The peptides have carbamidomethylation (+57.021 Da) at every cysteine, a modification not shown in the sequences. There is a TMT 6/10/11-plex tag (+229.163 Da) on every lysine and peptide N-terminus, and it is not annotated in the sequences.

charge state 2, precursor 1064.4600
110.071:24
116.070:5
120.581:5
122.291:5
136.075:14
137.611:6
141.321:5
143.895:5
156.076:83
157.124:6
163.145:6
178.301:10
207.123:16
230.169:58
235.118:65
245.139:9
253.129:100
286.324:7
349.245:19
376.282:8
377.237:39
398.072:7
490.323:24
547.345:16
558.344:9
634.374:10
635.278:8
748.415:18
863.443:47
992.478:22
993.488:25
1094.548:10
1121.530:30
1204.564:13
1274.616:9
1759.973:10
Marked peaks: y1 +H = 156.08 | y2 +P = 253.13 | b1 +F = 377.24 | b2 +L = 490.32 | b3 +G = 547.35 | b4 +S = 634.37 | b5 +N = 748.42 | b6 +D = 863.44 | b7 +E = 992.48 | b8 +E = 1121.53 | y2-H2O = 235.12 | b9-CH4SO = 1204.56 | a1 = 349.25 | Imm-H = 110.07 | Imm-Y = 136.08 | intact tag = 230.17 | b7 iso1 = 993.49
Best match: FLGSNDEEM(+15.99)SYENNPH
Confidence: very strong, 99%
Elemental formula: C87[13C]4H131N22[15N]O34S
Theoretical neutral mass: 2126.9054 Da
Precursor mass error: +0.0 ppm
Share of listed intensity explained: 80%
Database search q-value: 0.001
Species: Mus musculus
Order not shown by the fragments: M9-N14

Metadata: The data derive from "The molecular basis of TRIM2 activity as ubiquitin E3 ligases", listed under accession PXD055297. Organisms in this study: Homo sapiens and Mus musculus. The sample: method: TMT isobaric labelling, high pH reversed-phase fractionation, nanoLC-MS/MS DDA; fraction: fraction 7. Proteins were proteolysed with trypsin. The experiment used HCD for fragmentation.